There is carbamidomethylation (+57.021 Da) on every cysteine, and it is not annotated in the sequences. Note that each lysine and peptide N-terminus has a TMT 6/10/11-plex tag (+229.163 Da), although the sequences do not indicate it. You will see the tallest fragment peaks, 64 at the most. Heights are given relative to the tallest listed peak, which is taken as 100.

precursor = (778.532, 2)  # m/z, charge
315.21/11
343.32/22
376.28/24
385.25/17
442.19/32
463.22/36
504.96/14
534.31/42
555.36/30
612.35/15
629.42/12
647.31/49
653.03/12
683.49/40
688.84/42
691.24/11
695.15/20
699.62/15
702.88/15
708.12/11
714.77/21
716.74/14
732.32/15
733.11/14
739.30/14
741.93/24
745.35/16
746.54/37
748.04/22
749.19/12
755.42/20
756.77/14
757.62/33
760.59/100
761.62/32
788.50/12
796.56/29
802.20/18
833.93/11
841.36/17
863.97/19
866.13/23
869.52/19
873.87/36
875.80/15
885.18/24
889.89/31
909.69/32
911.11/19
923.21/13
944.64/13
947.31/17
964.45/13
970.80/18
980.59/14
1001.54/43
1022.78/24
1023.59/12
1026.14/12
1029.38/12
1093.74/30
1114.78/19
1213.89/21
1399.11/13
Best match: IVLGAILLASK (0.99)
Modified residues: only the fixed ones
Formula: C68[13C]8H136N14[15N]2O17
Calculated monoisotopic mass: 1555.0478 Da
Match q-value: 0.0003
Measured neutral mass: 1555.049 Da
Residues whose order the peaks leave open: none
Labelled peaks:
376.28 → y1
463.22 → y2
534.31 → y3
647.31 → y4
760.59 → y5
873.87 → y6
944.64 → y7
1001.54 → y8
1114.78 → y9
1213.89 → y10
343.32 → b1
442.19 → b2
555.36 → b3
612.35 → b4
683.49 → b5
796.56 → b6
909.69 → b7
1022.78 → b8
1093.74 → b9
629.42 → y4-H2O
315.21 → a1
761.62 → y5 isotope
1023.59 → b8 isotope

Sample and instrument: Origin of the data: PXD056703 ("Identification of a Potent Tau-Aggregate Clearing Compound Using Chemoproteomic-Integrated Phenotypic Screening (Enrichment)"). Taxon: Homo sapiens. Sample details: strain: SH-SY5Y; material: cell lysate; extract: streptavidin enrichment of probe-labelled proteins. Proteins were proteolysed with trypsin. Note that the data were acquired on Orbitrap Fusion Lumos with CID fragmentation. Fragments were measured at unit resolution, so match them within 0.5 m/z.